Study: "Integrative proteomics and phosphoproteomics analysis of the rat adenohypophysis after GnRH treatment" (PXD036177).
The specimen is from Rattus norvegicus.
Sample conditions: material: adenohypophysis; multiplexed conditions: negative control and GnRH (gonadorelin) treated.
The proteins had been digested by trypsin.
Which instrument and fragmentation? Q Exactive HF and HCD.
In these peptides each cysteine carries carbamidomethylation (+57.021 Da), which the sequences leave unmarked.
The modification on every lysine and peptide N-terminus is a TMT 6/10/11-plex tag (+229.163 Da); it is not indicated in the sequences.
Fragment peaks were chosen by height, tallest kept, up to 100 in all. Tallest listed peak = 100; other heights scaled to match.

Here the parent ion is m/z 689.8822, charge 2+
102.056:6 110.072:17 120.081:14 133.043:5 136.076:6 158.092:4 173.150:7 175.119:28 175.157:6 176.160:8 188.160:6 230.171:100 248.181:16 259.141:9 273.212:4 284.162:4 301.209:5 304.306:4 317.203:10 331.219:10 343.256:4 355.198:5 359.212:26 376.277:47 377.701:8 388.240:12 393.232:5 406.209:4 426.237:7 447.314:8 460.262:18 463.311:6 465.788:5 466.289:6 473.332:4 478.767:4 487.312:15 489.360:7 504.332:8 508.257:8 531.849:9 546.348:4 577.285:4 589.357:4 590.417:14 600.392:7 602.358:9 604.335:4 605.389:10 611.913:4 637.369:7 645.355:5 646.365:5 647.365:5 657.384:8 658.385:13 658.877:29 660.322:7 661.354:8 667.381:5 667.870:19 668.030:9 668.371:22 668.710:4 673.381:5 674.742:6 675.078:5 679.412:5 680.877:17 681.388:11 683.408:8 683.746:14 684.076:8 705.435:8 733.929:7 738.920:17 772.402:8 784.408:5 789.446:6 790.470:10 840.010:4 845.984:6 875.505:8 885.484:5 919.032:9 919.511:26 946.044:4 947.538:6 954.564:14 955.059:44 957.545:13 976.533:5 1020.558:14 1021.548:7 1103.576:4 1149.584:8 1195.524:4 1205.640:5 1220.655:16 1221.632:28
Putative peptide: ETPQSLAFTR
ID confidence: very high
PTMs: only the fixed ones | Bonds covered: 6 of 9 | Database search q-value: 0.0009 | Precursor neutral mass: 1377.750 Da | Order not fixed by the main ion series: P3-S5, A7-F8
Fragment annotation:
- y1, 175.119
- y8, 919.511
- y9, 1020.558
- b1, 359.212
- b2, 460.262
- b5, 772.402
- b6, 885.484
- b8, 1103.576
- y1-NH3, 158.092
- y2-NH3, 259.141
- y3-NH3, 406.209
- y5-H2O, 589.357
- a1, 331.219
- parent-H2O^2, 680.877
- E immonium, 102.056
- F immonium, 120.081
- cleaved tag, 230.171